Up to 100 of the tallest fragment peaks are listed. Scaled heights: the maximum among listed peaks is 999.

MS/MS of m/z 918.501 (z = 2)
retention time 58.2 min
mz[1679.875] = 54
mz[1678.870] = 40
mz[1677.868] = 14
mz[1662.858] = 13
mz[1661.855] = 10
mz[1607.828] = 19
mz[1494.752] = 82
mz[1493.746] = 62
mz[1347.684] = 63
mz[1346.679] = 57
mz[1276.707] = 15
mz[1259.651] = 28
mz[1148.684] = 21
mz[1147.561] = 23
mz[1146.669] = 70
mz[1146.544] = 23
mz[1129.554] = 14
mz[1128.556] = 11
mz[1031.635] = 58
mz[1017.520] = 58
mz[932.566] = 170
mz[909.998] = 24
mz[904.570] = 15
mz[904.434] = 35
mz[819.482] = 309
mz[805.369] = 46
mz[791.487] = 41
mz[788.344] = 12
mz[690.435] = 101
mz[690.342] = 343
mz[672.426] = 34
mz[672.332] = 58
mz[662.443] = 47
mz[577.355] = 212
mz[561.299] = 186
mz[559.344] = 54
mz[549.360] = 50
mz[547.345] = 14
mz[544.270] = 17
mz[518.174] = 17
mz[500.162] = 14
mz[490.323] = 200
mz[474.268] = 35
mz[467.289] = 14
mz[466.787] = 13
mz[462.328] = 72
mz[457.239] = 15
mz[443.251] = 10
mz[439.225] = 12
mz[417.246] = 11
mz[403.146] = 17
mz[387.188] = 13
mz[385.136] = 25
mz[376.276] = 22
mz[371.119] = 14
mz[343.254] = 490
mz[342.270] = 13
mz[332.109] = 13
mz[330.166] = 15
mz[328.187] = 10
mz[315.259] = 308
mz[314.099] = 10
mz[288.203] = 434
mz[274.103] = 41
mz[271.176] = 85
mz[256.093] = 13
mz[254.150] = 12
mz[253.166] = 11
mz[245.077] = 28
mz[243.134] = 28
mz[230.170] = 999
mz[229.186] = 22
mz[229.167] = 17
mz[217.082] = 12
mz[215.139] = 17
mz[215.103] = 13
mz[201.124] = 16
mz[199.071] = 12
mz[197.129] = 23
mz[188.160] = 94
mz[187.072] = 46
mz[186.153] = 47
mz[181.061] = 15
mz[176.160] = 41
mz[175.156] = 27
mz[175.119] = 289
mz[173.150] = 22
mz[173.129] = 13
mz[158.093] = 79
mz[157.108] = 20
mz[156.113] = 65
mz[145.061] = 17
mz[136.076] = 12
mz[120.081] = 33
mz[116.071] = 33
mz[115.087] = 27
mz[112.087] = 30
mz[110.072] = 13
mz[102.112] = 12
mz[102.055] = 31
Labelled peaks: 175.119 -> y(1) +R; 288.203 -> y(2) +I; 417.246 -> y(3) +E; 474.268 -> y(4) +G; 561.299 -> y(5) +S; 690.342 -> y(6) +E; 805.369 -> y(7) +D; 904.434 -> y(8) +V; 1017.520 -> y(9) +L; 1259.651 -> y(11) +LE; 1346.679 -> y(12) +S; 1493.746 -> y(13) +F; 343.254 -> b(1) +(+229.16)-L; 490.323 -> b(2) +F; 577.355 -> b(3) +S; 690.435 -> b(4) +L; 819.482 -> b(5) +E; 932.566 -> b(6) +L; 1031.635 -> b(7) +V; 1146.669 -> b(8) +D; 157.108 -> y(1)-H2O; 158.093 -> y(1)-NH3; 271.176 -> y(2)-NH3; 457.239 -> y(4)-NH3; 544.270 -> y(5)-NH3; 672.332 -> y(6)-H2O; 788.344 -> y(7)-NH3; 1128.556 -> y(10)-H2O; 559.344 -> b(3)-H2O; 672.426 -> b(4)-H2O; 315.259 -> a(1); 462.328 -> a(2); 549.360 -> a(3); 662.443 -> a(4); 791.487 -> a(5); 904.570 -> a(6); 145.061 -> internal SG; 173.129 -> internal SL-CO; 187.072 -> internal GE; 199.071 -> internal ES-H2O; 201.124 -> internal SL; 215.103 -> internal VD; 215.139 -> internal LE-CO; 217.082 -> internal ES; 243.134 -> internal LE; 245.077 -> internal DE; 256.093 -> internal ESG-H2O; 274.103 -> internal ESG; 314.099 -> internal DES-H2O; 328.187 -> internal LVD; 330.166 -> internal SLE; 332.109 -> internal DES; 387.188 -> internal SGEI; 403.146 -> internal ESGE; 443.251 -> internal SLEL; 102.055 -> immonium E; 112.087 -> immonium R-NH3; 120.081 -> immonium F; 230.170 -> intact tag; 1129.554 -> y(10)-H2O 13C; 1347.684 -> y(12) 13C; 1494.752 -> y(13) 13C
Rank 1: (+229.16)-LFSLELVDESGEIR
ID confidence: 0.99
Alternative assignments: none
Mods: a TMT 6/10/11-plex tag on the N-terminus
Elemental formula: C79[13C]4H135N18[15N]O27
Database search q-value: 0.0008
Organism: Mus musculus
Observed mass: 1834.987 Da

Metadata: The origin of the sample is Mus musculus. Digestion was done with trypsin. Which instrument and fragmentation? Q Exactive and HCD.